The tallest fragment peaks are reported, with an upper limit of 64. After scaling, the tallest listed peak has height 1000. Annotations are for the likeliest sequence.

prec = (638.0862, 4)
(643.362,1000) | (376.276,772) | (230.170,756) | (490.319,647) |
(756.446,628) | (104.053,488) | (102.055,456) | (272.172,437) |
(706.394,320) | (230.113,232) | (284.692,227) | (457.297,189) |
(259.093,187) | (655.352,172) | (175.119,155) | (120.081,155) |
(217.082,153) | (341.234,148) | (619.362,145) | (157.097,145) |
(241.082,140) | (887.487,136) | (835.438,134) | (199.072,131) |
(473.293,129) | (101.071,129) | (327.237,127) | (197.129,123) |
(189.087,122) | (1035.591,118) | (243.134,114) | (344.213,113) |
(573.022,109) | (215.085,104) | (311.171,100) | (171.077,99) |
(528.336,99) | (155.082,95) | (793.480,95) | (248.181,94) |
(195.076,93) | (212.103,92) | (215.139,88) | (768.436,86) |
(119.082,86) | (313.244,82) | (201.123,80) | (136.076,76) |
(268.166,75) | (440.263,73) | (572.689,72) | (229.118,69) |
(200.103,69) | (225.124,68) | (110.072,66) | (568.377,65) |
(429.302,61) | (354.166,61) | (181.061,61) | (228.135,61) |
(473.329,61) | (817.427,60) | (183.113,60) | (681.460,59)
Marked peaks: y1 +K[+229.1629] at 376.276; y2 +N at 490.319; y3 +E at 619.362; y4 +S at 706.394; y5 +E at 835.438; b1 +[+229.1629]-N at 344.213; b2 +I at 457.297; b3 +A at 528.336; b4 +D at 643.362; b5 +L at 756.446; b6 +M at 887.487; y2-NH3 at 473.293; y5-H2O at 817.427; a2 at 429.302; int GV at 157.097; int ES-CO at 189.087; int ES-H2O at 199.072; int QA at 200.103; int DL-CO at 201.123; int TQ-H2O at 212.103; int EL-CO at 215.139; int ES at 217.082; int EL-H2O at 225.124; int AGV at 228.135; int DL at 229.118; int TQ at 230.113; int EE-H2O at 241.082; int EL at 243.134; int EE at 259.093; immonium Q at 101.071; immonium E at 102.055; immonium M at 104.053; tag ion at 230.170
Leading candidate: [+229.1629]-NIADLMTQAGVEELESENK[+229.1629] (confidence 99%)
Modifications: a TMT 6/10/11-plex tag on the N-terminus and a TMT 6/10/11-plex tag on K19 | Calculated mass: 2548.3096 Da | Intensity explained: 70% | Bond coverage: 11 of 18

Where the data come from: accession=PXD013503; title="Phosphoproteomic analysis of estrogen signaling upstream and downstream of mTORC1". The sample is from Homo sapiens. Sample conditions: strain: MCF-7; material: cells; mixed conditions: estrogen; estrogen plus rapamycin. MS/MS acquired on Q Exactive.